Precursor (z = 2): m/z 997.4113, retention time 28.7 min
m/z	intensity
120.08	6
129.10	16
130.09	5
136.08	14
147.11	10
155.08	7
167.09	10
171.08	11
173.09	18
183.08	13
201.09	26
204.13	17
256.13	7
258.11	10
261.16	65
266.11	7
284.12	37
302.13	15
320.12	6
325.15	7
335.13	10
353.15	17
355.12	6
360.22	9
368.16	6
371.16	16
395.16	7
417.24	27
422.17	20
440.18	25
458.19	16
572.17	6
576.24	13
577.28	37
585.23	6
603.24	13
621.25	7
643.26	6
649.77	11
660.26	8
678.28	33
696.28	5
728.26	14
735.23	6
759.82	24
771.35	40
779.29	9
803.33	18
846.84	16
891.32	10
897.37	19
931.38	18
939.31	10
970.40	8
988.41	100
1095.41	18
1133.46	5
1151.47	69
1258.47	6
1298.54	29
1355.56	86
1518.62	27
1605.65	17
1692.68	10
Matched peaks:
| m/z | ion |
|---|---|
| 147.11 | y(1) |
| 204.13 | y(2) |
| 261.16 | y(3) |
| 360.22 | y(4) |
| 417.24 | y(5) |
| 577.28 | y(6) |
| 771.35 | y(7) |
| 931.38 | y(8) |
| 988.41 | y(9) |
| 1151.47 | y(10) |
| 576.24 | y(10)^2+ |
| 1298.54 | y(11) |
| 649.77 | y(11)^2+ |
| 1355.56 | y(12) |
| 678.28 | y(12)^2+ |
| 1518.62 | y(13) |
| 759.82 | y(13)^2+ |
| 1605.65 | y(14) |
| 803.33 | y(14)^2+ |
| 1692.68 | y(15) |
| 846.84 | y(15)^2+ |
| 897.37 | y(16)^2+ |
| 201.09 | b(2) |
| 302.13 | b(3) |
| 696.28 | b(7) |
| 129.10 | y(1)-H2O |
| 130.09 | y(1)-NH3 |
| 183.08 | b(2)-H2O |
| 284.12 | b(3)-H2O |
| 371.16 | b(4)-H2O |
| 458.19 | b(5)-H2O |
| 621.25 | b(6)-H2O |
| 173.09 | a(2) |
| 355.12 | int. C[+57.0215]H[+57.0215] |
| 368.16 | int. YGF |
| 395.16 | int. SSYG |
| 572.17 | int. GC[+57.0215]H[+57.0215]C[+57.0215] |
| 120.08 | imm. F |
| 136.08 | imm. Y |
Plausible peptides:
#1 EATSSYGFYGC[+57.0215]H[+57.0215]C[+57.0215]GVGGK (90%)
Mods: carbamidomethylation on C11, carbamidomethylation on H12 and carbamidomethylation on C13
Elemental formula: C84H120N24O29S2
Calculated monoisotopic mass: 1992.8094 Da
Precursor mass error: -0.7 ppm
Intensity explained: 78%
Bonds covered: 16 of 17
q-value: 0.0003
Source protein: Phospholipase A2 (PLA2G2A, A0A9L0RFD9)
Taxon: Equus caballus

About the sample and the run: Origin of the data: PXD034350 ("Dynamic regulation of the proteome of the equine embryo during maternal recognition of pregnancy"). Sample origin: Equus caballus. Sample details: material: embryo (conceptus). Peptides were generated by digestion with trypsin. Mass spectrometer: Q Exactive HF. Fragmentation method: HCD.